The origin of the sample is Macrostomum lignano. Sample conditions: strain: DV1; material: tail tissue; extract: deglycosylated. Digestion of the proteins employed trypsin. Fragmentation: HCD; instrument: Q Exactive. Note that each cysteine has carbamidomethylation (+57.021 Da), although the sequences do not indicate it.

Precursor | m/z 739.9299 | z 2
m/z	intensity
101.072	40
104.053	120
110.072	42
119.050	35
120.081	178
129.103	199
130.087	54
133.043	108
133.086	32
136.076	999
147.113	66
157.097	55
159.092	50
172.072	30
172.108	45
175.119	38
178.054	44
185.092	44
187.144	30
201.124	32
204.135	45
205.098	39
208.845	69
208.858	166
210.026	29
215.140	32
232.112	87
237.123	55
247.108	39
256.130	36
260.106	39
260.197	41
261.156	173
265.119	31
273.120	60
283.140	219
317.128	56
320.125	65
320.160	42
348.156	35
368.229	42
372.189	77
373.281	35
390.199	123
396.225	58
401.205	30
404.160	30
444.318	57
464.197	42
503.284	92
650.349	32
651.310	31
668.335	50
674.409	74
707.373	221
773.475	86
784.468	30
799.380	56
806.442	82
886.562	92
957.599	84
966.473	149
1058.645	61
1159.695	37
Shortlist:
- GVYTTALVTEALLK, 99%
Modified residues: none; Theoretical neutral mass: 1477.8392 Da; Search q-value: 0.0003; Stretches of unproven order: G1-V2, T9-E10
Peak identities:
y1	147.113
y2	260.197
y3	373.281
y4	444.318
y6	674.409
y7	773.475
y8	886.562
y9	957.599
y10	1058.645
y11	1159.695
b2	157.097
b3	320.160
y1-17	130.087
a2	129.103
int VTEA	401.205
immonium Y	136.076